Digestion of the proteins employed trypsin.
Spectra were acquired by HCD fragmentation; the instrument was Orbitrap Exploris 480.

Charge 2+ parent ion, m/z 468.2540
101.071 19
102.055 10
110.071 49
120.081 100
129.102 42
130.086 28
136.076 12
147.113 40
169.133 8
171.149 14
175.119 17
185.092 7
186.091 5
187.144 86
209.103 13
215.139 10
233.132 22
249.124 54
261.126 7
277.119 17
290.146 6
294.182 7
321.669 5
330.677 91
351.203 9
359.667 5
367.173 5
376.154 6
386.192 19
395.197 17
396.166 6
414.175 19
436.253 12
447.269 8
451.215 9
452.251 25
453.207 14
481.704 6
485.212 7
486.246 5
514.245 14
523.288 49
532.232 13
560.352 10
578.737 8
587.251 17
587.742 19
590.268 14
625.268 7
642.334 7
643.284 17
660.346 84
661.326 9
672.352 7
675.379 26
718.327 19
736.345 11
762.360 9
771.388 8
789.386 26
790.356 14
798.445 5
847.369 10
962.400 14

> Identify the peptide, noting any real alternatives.
M[+15.9949]LDLSGRK
Probability: 95%

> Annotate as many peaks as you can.
129.102 is y1-H2O+; 130.086 is y1-NH3+; 147.113 is y1+; 233.132 is a2+; 261.126 is b2+; 376.154 is b3+; 386.192 is b7-H2O++; 395.197 is b7++; 436.253 is precursor-CH4SO++; 447.269 is y4+; 560.352 is y5+; 675.379 is y6+; 771.388 is b7-H2O+; 789.386 is b7+
Likely also present: FEHATGFK (2+), giving 277.119 is b2+; 294.182 is y2+; 351.203 is y3+; 414.175 is b3+; 452.251 is y4+; 485.212 is b4+; 523.288 is y5+; 643.284 is b6+; 660.346 is y6+; 790.356 is b7+